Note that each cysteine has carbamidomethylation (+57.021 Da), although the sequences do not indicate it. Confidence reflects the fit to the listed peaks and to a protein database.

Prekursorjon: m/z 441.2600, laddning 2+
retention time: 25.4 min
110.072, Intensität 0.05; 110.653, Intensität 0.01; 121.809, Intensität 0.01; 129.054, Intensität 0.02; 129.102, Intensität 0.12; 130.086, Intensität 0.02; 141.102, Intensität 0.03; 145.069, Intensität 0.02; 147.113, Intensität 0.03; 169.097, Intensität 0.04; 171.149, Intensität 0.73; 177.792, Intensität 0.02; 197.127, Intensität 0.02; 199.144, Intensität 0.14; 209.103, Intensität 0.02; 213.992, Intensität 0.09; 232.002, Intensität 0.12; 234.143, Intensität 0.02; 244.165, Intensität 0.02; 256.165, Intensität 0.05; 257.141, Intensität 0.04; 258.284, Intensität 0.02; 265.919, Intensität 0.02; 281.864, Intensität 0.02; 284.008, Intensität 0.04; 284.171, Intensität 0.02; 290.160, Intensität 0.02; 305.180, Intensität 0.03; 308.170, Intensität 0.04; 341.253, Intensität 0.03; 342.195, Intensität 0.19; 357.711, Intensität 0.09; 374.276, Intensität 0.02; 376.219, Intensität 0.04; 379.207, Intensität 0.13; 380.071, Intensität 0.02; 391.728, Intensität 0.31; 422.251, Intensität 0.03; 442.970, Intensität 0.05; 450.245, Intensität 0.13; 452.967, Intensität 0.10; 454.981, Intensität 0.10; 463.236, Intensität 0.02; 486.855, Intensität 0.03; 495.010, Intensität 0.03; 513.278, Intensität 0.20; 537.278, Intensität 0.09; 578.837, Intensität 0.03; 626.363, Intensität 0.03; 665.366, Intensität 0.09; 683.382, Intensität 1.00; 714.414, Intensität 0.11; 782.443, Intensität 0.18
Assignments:
imm H 110.072
y1-H2O 129.102
y1-NH3 130.086
y1 147.113
a2 171.149
b2 199.144
int. HA 209.103
y2 234.143
b3 256.165
y5++ 257.141
y3 305.180
int. GLH 308.170
y7++ 342.195
y4 376.219
int. GLHA 379.207
y8++ 391.728
y5 513.278
y6 626.363
y7-H2O 665.366
y7 683.382
y8 782.443
Shortlist:
- VVGLHAASK (fairly high, 90%)
PTMs: none | Theoretical neutral mass: 880.5131 Da | Error: -8.6 ppm | Matched intensity: 71% | Species: Homo sapiens | Measured neutral mass: 880.505 Da | Order not fixed by the main ion series: none

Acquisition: Sample source (organism): Homo sapiens. Which fragmentation method? HCD.